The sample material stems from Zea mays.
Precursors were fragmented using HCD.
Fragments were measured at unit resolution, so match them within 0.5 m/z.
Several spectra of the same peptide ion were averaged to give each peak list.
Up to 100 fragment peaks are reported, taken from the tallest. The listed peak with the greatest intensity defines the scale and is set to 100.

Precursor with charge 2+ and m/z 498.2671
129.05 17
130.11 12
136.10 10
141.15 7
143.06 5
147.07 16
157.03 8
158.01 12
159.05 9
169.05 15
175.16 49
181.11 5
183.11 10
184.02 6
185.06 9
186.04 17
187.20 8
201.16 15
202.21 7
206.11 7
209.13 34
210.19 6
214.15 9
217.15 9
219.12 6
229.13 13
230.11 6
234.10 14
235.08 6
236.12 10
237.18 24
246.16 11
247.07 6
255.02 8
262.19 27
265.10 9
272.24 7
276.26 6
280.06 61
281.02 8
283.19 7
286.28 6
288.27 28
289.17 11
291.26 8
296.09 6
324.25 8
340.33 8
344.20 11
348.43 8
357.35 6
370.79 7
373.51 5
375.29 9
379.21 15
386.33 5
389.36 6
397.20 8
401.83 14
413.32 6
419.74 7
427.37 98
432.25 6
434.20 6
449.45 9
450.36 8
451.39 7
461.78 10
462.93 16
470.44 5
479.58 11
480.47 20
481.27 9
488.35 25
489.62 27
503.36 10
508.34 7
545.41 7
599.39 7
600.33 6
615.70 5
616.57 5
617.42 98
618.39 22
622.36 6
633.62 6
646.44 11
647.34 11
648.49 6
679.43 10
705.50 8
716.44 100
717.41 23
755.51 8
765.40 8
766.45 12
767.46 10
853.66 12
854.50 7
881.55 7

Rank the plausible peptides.
AAHVELAER, 0.99

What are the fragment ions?
ion	m/z
b(2)	143.06
y(1)	175.16
b(3)-H2O	262.19
b(3)	280.06
y(2)-H2O	286.28
y(3)	375.29
b(4)	379.21
y(7) 2+	427.37
y(8) 2+	462.93
y(4)	488.35
b(5)	508.34
y(5)-H2O	599.39
y(5)	617.42
y(5) isotope	618.39
y(6)	716.44
y(6) isotope	717.41

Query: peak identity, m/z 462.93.
The ion observed at m/z 462.93 is y(8) 2+. It represents the last 8 residues (AHVELAER), charge 2+.

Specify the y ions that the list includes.
y1, y3, y4, y5, y6, y7 and y8.

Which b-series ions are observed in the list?
b2, b3, b4 and b5.